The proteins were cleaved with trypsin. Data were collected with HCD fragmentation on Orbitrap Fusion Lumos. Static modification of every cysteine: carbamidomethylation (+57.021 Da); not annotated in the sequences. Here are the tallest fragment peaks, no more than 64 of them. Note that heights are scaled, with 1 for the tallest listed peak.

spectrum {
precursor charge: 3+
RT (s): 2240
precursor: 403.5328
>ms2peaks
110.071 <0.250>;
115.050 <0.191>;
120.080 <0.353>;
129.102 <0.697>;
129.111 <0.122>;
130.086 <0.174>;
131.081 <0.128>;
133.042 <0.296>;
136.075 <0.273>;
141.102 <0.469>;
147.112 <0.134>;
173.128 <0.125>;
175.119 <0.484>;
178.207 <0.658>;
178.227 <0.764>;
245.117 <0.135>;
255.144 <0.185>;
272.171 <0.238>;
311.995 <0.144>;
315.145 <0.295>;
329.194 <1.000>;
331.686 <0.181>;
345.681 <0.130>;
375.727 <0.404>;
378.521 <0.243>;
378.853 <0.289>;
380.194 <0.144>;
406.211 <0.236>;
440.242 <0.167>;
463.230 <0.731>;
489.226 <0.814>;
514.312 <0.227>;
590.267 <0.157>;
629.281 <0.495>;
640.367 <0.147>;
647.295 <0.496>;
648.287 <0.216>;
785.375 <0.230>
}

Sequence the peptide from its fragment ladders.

The precursor, m/z 403.5328 with charge state 3+, has neutral mass 1207.577 Da.

The y-ion series, read from the C-terminus, with a start of 19.018 (water plus a proton):
y1 175.119: +156.101 = R
y2 272.171: +97.052 = P
y3 329.194: +57.023 = G
y4 489.226: +160.032 = C(+57.02)
y5 590.267: +101.041 = T
y6 647.295: +57.028 = G
What is left from the last y ion to MH+: 561.29 = a gap (residues unknown)

b ladder from the N-terminus, baseline proton = 1.007:
b? 406.211: +405.204 = a gap (residues unknown)
b? 463.230: +57.019 = G

From b 463.230, y 647.295 and the neutral mass: 99.07 = V

These singly charged ions give only part of the sequence: [gap 405.204]GVGTCGPR.

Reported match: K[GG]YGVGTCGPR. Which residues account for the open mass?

The gap of 405.204 is K[GG]Y, calculated 405.201.
The peptide's calculated mass is 1207.577 Da.

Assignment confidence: near certain, 99%
Annotation: 133.042 = immonium C(cam), 136.075 = immonium Y, 175.119 = y1, 245.117 = y4++, 255.144 = y2-NH3, 272.171 = y2, 315.145 = y6-H2O++, 329.194 = y3, 406.211 = b2, 463.230 = b3, 489.226 = y4, 590.267 = y5, 629.281 = y6-H2O, 647.295 = y6, 785.375 = y8-H2O